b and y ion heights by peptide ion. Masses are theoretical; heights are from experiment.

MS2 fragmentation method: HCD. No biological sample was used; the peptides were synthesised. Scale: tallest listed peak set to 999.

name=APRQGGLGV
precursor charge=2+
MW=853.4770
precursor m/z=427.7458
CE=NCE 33
Peak: 118.0863 / 569 [y1+]
Peak: 169.0972 / 20 [b2+]
Peak: 175.1077 / 999 [y2+]
Peak: 284.1535 / 80 [b6++]
Peak: 288.1918 / 20 [y3+]
Peak: 325.1983 / 100 [b3+]
Peak: 369.2063 / 30 [b8++]
Peak: 392.2272 / 50 [y8++]
Peak: 453.2568 / 30 [b4+]
Peak: 510.2783 / 70 [b5+]
Peak: 567.2997 / 969 [b6+]
Peak: 680.3839 / 729 [b7+]
Peak: 686.3944 / 130 [y7+]
Peak: 737.4053 / 799 [b8+]
Peak: 783.4471 / 170 [y8+]

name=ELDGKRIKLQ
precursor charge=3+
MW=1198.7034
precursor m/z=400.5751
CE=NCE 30
Peak: 147.0764 / 460 [y1+]
Peak: 243.1339 / 40 [b2+]
Peak: 260.1605 / 100 [y2+]
Peak: 329.2239 / 40 [y5++]
Peak: 388.2554 / 60 [y3+]
Peak: 393.2714 / 50 [y6++]
Peak: 421.7822 / 859 [y7++]
Peak: 470.7823 / 240 [b8++]
Peak: 479.2956 / 999 [y8++]
Peak: 501.3395 / 20 [y4+]
Peak: 527.3244 / 140 [b9++]
Peak: 535.8376 / 140 [y9++]
Peak: 657.4406 / 30 [y5+]

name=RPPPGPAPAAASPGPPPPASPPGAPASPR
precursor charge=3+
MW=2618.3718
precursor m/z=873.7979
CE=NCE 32
Peak: 175.1190 / 30 [y1+]
Peak: 254.1611 / 70 [b2+]
Peak: 272.1717 / 40 [y2+]
Peak: 376.7061 / 40 [y8++]
Peak: 385.7190 / 60 [b8++]
Peak: 421.2376 / 60 [b9++]
Peak: 425.2325 / 230 [y9++]
Peak: 456.7561 / 180 [b10++]
Peak: 492.2747 / 120 [b11++]
Peak: 527.2936 / 160 [y5+]
Peak: 535.7907 / 130 [b12++]
Peak: 552.7935 / 100 [y12++]
Peak: 601.3198 / 869 [y13++]
Peak: 612.8278 / 90 [b14++]
Peak: 649.8462 / 639 [y14++]
Peak: 661.3542 / 60 [b15++]
Peak: 673.3780 / 150 [b7+]
Peak: 698.3726 / 999 [y15++]
Peak: 709.8806 / 120 [b16++]
Peak: 752.4050 / 120 [y8+]
Peak: 775.4097 / 130 [y17++]
Peak: 841.4679 / 100 [b9+]
Peak: 842.4519 / 60 [b19++]
Peak: 849.4577 / 639 [y9+]
Peak: 912.5050 / 90 [b10+]
Peak: 936.4897 / 200 [y10+]
Peak: 983.5421 / 220 [b11+]
Peak: 1007.5269 / 50 [y11+]
Peak: 1070.5741 / 739 [b12+]
Peak: 1104.5796 / 509 [y12+]
Peak: 1201.6324 / 929 [y13+]
Peak: 1224.6484 / 819 [b14+]
Peak: 1298.6852 / 719 [y14+]
Peak: 1321.7012 / 130 [b15+]
Peak: 1395.7379 / 170 [y15+]
Peak: 1452.7594 / 100 [y16+]
Peak: 1549.8121 / 60 [y17+]
Peak: 1770.9286 / 50 [b20+]

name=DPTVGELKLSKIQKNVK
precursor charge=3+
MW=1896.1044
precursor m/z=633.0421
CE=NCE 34
Peak: 147.1128 / 150 [y1+]
Peak: 213.0870 / 260 [b2+]
Peak: 246.1812 / 80 [y2+]
Peak: 314.1347 / 490 [b3+]
Peak: 360.2242 / 180 [y3+]
Peak: 365.2345 / 20 [y6++]
Peak: 413.2031 / 30 [b4+]
Peak: 429.2820 / 20 [y7++]
Peak: 470.2245 / 20 [b5+]
Peak: 472.7980 / 40 [y8++]
Peak: 488.3191 / 130 [y4+]
Peak: 529.3400 / 80 [y9++]
Peak: 593.3875 / 160 [y10++]
Peak: 616.3777 / 160 [y5+]
Peak: 649.9296 / 200 [y11++]
Peak: 714.4509 / 60 [y12++]
Peak: 729.4617 / 210 [y6+]
Peak: 742.9616 / 999 [y13++]
Peak: 792.4958 / 420 [y14++]
Peak: 843.0197 / 390 [y15++]
Peak: 857.5567 / 90 [y7+]
Peak: 891.5460 / 20 [y16++]
Peak: 944.5887 / 270 [y8+]
Peak: 1057.6729 / 220 [y9+]
Peak: 1185.7678 / 70 [y10+]
Peak: 1298.8518 / 20 [y11+]

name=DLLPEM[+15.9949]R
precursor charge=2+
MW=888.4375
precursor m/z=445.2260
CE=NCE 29
Peak: 175.1190 / 30 [y1+]
Peak: 229.1183 / 689 [b2+]
Peak: 274.6285 / 330 [y4++]
Peak: 322.1544 / 90 [y2+]
Peak: 331.1705 / 80 [y5++]
Peak: 342.2024 / 30 [b3+]
Peak: 451.1969 / 50 [y3+]
Peak: 548.2497 / 999 [y4+]
Peak: 661.3338 / 180 [y5+]

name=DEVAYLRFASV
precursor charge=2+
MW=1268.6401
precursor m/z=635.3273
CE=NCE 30
Peak: 118.0863 / 50 [y1+]
Peak: 205.1183 / 380 [y2+]
Peak: 245.0768 / 999 [b2+]
Peak: 344.1452 / 350 [b3+]
Peak: 415.1823 / 150 [b4+]
Peak: 424.2191 / 30 [b7++]
Peak: 578.2457 / 30 [b5+]
Peak: 579.3250 / 170 [y5+]
Peak: 692.4090 / 320 [y6+]
Peak: 847.4308 / 80 [b7+]
Peak: 855.4723 / 519 [y7+]
Peak: 926.5094 / 849 [y8+]
Peak: 994.4993 / 50 [b8+]
Peak: 1025.5779 / 210 [y9+]
Peak: 1065.5364 / 130 [b9+]
Peak: 1152.5684 / 40 [b10+]

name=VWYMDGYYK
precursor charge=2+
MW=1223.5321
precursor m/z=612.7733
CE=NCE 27
Peak: 147.1128 / 20 [y1+]
Peak: 286.1550 / 380 [b2+]
Peak: 310.1761 / 50 [y2+]
Peak: 449.2183 / 40 [b3+]
Peak: 473.2395 / 20 [y3+]
Peak: 530.2609 / 90 [y4+]
Peak: 563.2391 / 30 [y8++]
Peak: 645.2878 / 80 [y5+]
Peak: 776.3284 / 220 [y6+]
Peak: 939.3917 / 999 [y7+]
Peak: 1125.4709 / 140 [y8+]

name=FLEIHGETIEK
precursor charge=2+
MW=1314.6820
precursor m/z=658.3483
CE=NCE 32
Peak: 147.1128 / 380 [y1+]
Peak: 261.1598 / 909 [b2+]
Peak: 276.1554 / 260 [y2+]
Peak: 389.2395 / 70 [y3+]
Peak: 390.2024 / 689 [b3+]
Peak: 407.2087 / 440 [y7++]
Peak: 463.7507 / 200 [y8++]
Peak: 490.2871 / 180 [y4+]
Peak: 503.2864 / 40 [b4+]
Peak: 528.2720 / 220 [y9++]
Peak: 584.8140 / 270 [y10++]
Peak: 619.3297 / 70 [y5+]
Peak: 640.3453 / 180 [b5+]
Peak: 676.3512 / 789 [y6+]
Peak: 697.3668 / 50 [b6+]
Peak: 813.4101 / 999 [y7+]
Peak: 826.4094 / 110 [b7+]
Peak: 926.4942 / 350 [y8+]
Peak: 927.4570 / 250 [b8+]
Peak: 1040.5411 / 70 [b9+]
Peak: 1055.5367 / 460 [y9+]
Peak: 1168.6208 / 40 [y10+]
Peak: 1169.5837 / 110 [b10+]

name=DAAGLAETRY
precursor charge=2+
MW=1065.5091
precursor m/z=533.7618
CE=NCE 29
Peak: 182.0812 / 819 [y1+]
Peak: 187.0713 / 250 [b2+]
Peak: 258.1085 / 100 [b3+]
Peak: 315.1299 / 160 [b4+]
Peak: 338.1823 / 40 [y2+]
Peak: 376.7005 / 40 [y6++]
Peak: 405.2112 / 10 [y7++]
Peak: 428.2140 / 130 [b5+]
Peak: 439.2299 / 210 [y3+]
Peak: 440.7298 / 40 [y8++]
Peak: 443.2249 / 100 [b9++]
Peak: 476.2484 / 30 [y9++]
Peak: 499.2511 / 20 [b6+]
Peak: 568.2725 / 320 [y4+]
Peak: 639.3097 / 999 [y5+]
Peak: 752.3937 / 210 [y6+]
Peak: 809.4152 / 370 [y7+]
Peak: 880.4523 / 210 [y8+]
Peak: 885.4424 / 130 [b9+]